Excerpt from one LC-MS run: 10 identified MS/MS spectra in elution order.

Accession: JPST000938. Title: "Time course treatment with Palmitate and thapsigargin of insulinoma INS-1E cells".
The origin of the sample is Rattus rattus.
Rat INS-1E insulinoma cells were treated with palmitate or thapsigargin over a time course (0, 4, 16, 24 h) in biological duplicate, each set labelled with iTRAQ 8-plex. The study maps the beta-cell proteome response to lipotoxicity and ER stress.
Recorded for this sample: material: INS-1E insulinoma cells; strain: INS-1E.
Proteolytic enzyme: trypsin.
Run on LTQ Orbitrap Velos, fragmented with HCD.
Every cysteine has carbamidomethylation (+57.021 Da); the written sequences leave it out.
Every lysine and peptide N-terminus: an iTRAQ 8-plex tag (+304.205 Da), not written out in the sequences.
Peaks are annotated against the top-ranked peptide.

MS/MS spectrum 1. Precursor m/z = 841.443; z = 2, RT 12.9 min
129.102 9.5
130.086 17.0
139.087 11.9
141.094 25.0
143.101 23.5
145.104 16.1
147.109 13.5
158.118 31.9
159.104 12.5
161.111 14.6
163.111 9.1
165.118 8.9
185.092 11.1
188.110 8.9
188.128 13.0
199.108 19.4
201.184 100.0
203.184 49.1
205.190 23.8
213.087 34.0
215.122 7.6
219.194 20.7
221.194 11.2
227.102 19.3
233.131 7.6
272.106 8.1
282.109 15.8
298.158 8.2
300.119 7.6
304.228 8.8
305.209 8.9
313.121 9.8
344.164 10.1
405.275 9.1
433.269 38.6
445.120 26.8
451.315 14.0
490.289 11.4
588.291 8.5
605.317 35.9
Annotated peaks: 305.209 = whole tag, 405.275 = a1, 433.269 = b1, 451.315 = y1, 490.289 = b2, 588.291 = b3-NH3, 605.317 = b3
Potential peptides:
* QGDPDSTPEK (prob. 90%)
Modified residues: only the fixed ones
Bonds covered: 4 of 9
Order taken from the database: P4-E9

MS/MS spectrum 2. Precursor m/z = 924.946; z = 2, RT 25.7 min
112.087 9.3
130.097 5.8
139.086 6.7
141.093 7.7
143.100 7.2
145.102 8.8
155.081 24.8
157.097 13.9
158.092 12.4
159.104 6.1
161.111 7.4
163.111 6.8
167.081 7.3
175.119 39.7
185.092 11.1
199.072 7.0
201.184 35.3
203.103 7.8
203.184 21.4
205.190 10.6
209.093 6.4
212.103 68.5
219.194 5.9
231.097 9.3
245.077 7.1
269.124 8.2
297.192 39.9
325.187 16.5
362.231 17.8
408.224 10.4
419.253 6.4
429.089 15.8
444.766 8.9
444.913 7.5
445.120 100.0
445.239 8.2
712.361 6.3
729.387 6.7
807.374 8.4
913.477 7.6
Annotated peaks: 112.087 = imm(R-NH3), 158.092 = y1-NH3, 175.119 = y1, 362.231 = b1, 419.253 = b2, 712.361 = y7-NH3, 729.387 = y7, 807.374 = b6, 913.477 = y9
Potential peptides:
* GGGSEDEPSPGGLTER (prob. 90%)
Modified residues: only the fixed ones
Bonds covered: 6 of 15
Order taken from the database: G3-D6, P8-S9, P10-E15

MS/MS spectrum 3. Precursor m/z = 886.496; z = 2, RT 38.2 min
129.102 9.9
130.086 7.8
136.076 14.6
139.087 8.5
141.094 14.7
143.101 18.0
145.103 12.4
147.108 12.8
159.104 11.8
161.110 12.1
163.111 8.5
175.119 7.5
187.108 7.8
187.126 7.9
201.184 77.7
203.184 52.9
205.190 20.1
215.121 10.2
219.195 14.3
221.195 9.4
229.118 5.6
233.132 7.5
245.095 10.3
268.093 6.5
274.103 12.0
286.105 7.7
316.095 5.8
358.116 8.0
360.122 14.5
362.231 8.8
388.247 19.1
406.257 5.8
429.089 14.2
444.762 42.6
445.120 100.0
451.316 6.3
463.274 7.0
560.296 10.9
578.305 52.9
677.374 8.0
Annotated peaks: 406.257 = b1, 451.316 = y1, 560.296 = b3-H2O, 578.305 = b3, 677.374 = b4
Potential peptides:
* TGDVEDSTVLK (prob. 90%)
Modified residues: only the fixed ones
Bonds covered: 4 of 10
Order taken from the database: G2-D3, E5-L10

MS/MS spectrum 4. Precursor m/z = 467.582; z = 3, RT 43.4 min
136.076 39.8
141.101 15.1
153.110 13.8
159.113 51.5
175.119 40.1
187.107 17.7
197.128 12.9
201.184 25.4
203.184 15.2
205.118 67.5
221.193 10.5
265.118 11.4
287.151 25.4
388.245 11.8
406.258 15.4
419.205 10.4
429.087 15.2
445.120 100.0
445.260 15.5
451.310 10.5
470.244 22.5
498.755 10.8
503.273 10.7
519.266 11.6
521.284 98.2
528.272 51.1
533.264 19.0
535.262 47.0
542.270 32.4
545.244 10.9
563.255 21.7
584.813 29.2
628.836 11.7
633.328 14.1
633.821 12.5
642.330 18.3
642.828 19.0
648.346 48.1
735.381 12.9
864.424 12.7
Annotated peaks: 187.107 = y2-H2O, 205.118 = y2, 406.258 = b1, 419.205 = internal DFR, 470.244 = b5++, 498.755 = b6++, 503.273 = b2-H2O, 521.284 = b2, 533.264 = b7-H2O++, 542.270 = b7++, 633.328 = b9-H2O++, 633.821 = b9-NH3++, 642.330 = b9++, 642.828 = b9++ iso1
Potential peptides:
* TDFRDGSISV (prob. 99%)
Modified residues: only the fixed ones
Bonds covered: 7 of 9
Order taken from the database: F3-D5

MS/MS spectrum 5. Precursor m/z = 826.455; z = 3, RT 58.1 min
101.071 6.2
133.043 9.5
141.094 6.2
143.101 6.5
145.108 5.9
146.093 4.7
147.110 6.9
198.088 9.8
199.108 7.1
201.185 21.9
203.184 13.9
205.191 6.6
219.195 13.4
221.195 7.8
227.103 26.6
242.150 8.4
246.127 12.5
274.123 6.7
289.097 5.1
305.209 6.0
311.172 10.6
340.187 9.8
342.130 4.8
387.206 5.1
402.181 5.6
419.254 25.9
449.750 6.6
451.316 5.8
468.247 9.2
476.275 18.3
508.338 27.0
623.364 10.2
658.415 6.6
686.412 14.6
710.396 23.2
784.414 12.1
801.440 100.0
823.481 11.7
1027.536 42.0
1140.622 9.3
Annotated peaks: 101.071 = imm(Q), 133.043 = imm(C(cam)), 199.108 = internal PE-CO, 227.103 = internal PE, 242.150 = internal LQ, 246.127 = internal CL-CO, 274.123 = internal CL, 289.097 = internal QC, 305.209 = whole tag, 340.187 = internal PEL, 342.130 = internal DPE, 387.206 = internal CLL, 402.181 = internal LQC, 419.254 = b1, 451.316 = y1, 468.247 = internal PELQ, 476.275 = b2, 508.338 = y2, 623.364 = y3, 658.415 = a4, 686.412 = b4, 710.396 = y4, 784.414 = b5-NH3, 801.440 = b5, 823.481 = y5, 1027.536 = b7, 1140.622 = b8
Potential peptides:
* NGPLDPELQCLLLSDGK (prob. 99%)
Modified residues: only the fixed ones
Bonds covered: 11 of 16
Order taken from the database: P3-L4, P6-E7, Q9-L12

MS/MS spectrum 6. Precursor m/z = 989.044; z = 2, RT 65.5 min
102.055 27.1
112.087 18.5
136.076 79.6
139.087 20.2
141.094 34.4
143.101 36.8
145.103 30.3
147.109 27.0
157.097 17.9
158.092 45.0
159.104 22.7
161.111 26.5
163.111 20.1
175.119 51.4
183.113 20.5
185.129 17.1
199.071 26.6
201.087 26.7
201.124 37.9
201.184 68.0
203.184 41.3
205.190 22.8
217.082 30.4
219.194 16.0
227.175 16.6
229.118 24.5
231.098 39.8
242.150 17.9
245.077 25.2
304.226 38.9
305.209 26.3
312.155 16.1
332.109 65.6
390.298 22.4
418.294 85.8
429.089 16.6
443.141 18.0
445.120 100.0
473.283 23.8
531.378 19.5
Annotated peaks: 102.055 = imm(E), 112.087 = imm(R-NH3), 158.092 = y1-NH3, 175.119 = y1, 305.209 = whole tag, 390.298 = a1, 418.294 = b1, 473.283 = y4, 531.378 = b2
Potential peptides:
* LLAESEDLVTELQGR (prob. 90%)
Modified residues: only the fixed ones
Bonds covered: 4 of 14
Order taken from the database: A3-E11, L12-G14

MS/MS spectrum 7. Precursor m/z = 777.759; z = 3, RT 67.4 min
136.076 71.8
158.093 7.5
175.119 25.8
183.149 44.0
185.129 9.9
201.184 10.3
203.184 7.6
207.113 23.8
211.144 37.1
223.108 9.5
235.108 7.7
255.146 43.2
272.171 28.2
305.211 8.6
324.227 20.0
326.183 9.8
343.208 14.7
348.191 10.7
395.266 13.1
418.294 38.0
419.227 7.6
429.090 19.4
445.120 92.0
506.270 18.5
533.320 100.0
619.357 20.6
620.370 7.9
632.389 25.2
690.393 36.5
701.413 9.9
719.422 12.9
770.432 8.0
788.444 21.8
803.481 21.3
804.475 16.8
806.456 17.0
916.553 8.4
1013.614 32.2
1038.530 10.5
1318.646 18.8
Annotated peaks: 136.076 = imm(Y), 158.093 = y1-NH3, 175.119 = y1, 183.149 = internal PL-CO, 185.129 = internal LA, 207.113 = internal SF-CO, 211.144 = internal PL, 235.108 = internal SF, 255.146 = y2-NH3, 272.171 = y2, 305.211 = whole tag, 324.227 = internal PLL, 326.183 = y3-NH3, 343.208 = y3, 348.191 = internal ALY, 395.266 = internal PLLA, 418.294 = b1, 419.227 = internal ALYA, 506.270 = y4, 533.320 = b2, 619.357 = y5, 620.370 = y5 iso1, 632.389 = b3, 690.393 = y6, 701.413 = b4-H2O, 719.422 = b4, 788.444 = b5-H2O, 803.481 = y7, 804.475 = y7 iso1, 806.456 = b5, 916.553 = y8, 1013.614 = y9, 1038.530 = b7-H2O, 1318.646 = b9
Potential peptides:
* LDVSSYSFDPLLALYAPR (prob. 90%)
Modified residues: only the fixed ones
Bonds covered: 14 of 17
Order taken from the database: Y6-D9

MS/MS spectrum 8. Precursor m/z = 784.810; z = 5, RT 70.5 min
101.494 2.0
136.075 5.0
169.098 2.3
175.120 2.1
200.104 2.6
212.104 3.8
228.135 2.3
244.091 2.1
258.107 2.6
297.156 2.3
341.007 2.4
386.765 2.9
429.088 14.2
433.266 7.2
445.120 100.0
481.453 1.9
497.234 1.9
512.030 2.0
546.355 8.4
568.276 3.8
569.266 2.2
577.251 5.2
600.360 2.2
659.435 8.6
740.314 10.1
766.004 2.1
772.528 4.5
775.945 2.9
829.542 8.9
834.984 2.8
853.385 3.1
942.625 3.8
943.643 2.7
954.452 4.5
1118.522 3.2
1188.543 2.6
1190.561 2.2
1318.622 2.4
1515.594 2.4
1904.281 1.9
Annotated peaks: 136.075 = imm(Y), 175.120 = y1, 297.156 = internal PAQ, 433.266 = b1, 497.234 = internal PAQAE, 546.355 = b2, 568.276 = internal PNIQD, 577.251 = y4, 659.435 = b3, 740.314 = y5, 772.528 = b4, 829.542 = b5, 853.385 = y6, 942.625 = b6, 943.643 = b6 iso1, 954.452 = y7, 1188.543 = y9
Potential peptides:
* QILLGIQELLNEPNIQDPAQAEAYTIYCQNR (prob. 90%)
Modified residues: only the fixed ones
Bonds covered: 12 of 30
Order taken from the database: Q7-E22, A23-Y24, C28-N30

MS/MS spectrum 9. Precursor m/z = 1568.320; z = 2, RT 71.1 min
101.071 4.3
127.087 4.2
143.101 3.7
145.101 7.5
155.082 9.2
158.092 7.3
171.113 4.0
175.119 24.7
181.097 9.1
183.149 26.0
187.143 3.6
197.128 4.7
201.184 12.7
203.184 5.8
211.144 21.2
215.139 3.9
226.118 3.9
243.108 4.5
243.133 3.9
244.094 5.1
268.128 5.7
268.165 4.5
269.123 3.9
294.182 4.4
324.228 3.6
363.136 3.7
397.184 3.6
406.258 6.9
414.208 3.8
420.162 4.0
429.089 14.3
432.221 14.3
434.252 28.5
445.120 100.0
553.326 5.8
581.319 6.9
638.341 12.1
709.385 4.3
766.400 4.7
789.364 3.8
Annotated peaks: 101.071 = imm(Q), 158.092 = y1-NH3, 175.119 = y1, 226.118 = internal AGP, 268.165 = internal GPL, 324.228 = internal ILP, 406.258 = a1, 414.208 = y3-H2O, 432.221 = y3, 434.252 = b1, 553.326 = a2, 581.319 = b2, 638.341 = b3, 709.385 = b4, 766.400 = b5, 789.364 = y6
Potential peptides:
* EFGAGPLFNQILPLLM(+15.99)SPTLEDQER (prob. 90%)
Modified residues: oxidation on M16
Bonds covered: 8 of 24
Order taken from the database: P6-T19, L20-D22, Q23-E24

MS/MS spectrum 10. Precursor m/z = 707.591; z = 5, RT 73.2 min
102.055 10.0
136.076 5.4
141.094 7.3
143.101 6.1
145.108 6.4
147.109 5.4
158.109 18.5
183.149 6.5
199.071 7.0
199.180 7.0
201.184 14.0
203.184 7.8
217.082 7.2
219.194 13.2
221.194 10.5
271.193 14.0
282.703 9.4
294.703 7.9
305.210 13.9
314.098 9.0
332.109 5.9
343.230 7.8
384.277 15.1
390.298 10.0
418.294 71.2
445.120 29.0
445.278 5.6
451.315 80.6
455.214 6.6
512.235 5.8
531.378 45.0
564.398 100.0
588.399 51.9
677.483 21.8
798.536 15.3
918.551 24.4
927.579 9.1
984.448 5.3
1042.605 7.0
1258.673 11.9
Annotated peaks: 102.055 = imm(E), 199.071 = internal SE-H2O, 217.082 = internal SE, 282.703 = y2++, 305.210 = whole tag, 314.098 = internal EDS-H2O, 332.109 = internal EDS, 390.298 = a1, 418.294 = b1, 451.315 = y1, 455.214 = internal PLED, 531.378 = b2, 564.398 = y2, 588.399 = b3, 677.483 = y3, 798.536 = b5, 927.579 = b6, 1042.605 = b7, 1258.673 = b9
Potential peptides:
* IIGPLEDSELFNQDDFHLLENIILK (prob. 90%)
Modified residues: only the fixed ones
Bonds covered: 10 of 24
Order taken from the database: P4-L5, S8-E9, L10-I22